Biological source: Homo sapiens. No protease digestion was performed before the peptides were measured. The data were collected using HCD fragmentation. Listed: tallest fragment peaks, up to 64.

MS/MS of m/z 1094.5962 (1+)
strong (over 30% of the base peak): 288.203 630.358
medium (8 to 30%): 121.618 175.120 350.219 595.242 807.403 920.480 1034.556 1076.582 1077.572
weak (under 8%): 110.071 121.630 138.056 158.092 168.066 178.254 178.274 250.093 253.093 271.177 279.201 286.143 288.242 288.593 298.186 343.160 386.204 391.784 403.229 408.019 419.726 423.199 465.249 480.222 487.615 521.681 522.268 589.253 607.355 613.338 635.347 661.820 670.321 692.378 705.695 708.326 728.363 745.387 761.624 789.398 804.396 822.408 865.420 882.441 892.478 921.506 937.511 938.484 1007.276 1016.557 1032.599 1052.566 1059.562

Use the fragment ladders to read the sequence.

Precursor m/z = 1094.5962, charge = 1+, neutral mass = 1093.589 Da.

From a start of water plus a proton (19.018), the y ions read from the C-terminal end:
y1 175.120: +156.102 = R
y2 288.203: +113.083 = L/I
y3 403.229: +115.026 = D
y? 630.358: +227.129 = a gap that could be A + R, or L/I + N, or Q + V
y? 745.387: +115.029 = D
y? 882.441: +137.054 = H
Last y ion to MH+: 212.16 = a gap that could be L/I + V

The b series goes from the N-terminus, and its starting value is a proton (1.007):
b? 350.219: +349.212 = a stretch that the mass alone does not identify
b? 465.249: +115.030 = D
b? 522.268: +57.019 = G
b? 635.347: +113.079 = L/I
b? 692.378: +57.031 = G
b? 807.403: +115.025 = D
b? 920.480: +113.077 = L/I
MH+ less water exceeds the last b ion by 156.11, corresponding to R

Partial sequence: [212.16]HDGLGDLR. L = Leu or Ile.

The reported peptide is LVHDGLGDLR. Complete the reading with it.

Gap 212.16 -> LV (212.152)
Whole peptide: calculated 1093.588 Da, measured 1093.589.

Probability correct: 99%
Matched peaks:
y2+	288.203
y6+	630.358
b8+	807.403
precursor-NH3+	1077.572
y1+	175.120
precursor-H2O+	1076.582
b3+	350.219
b9+	920.480
b6+	635.347
b4+	465.249
internal-HD	253.093
b5+	522.268
H immonium	110.071
a6+	607.355
y7+	745.387
internal-HDGL	423.199
y8-NH3+	865.420
b7+	692.378
y6-NH3+	613.338
y8+	882.441
y7-NH3+	728.363
b8-H2O+	789.398
internal-DGL	286.143
y3+	403.229
internal-DGLG	343.160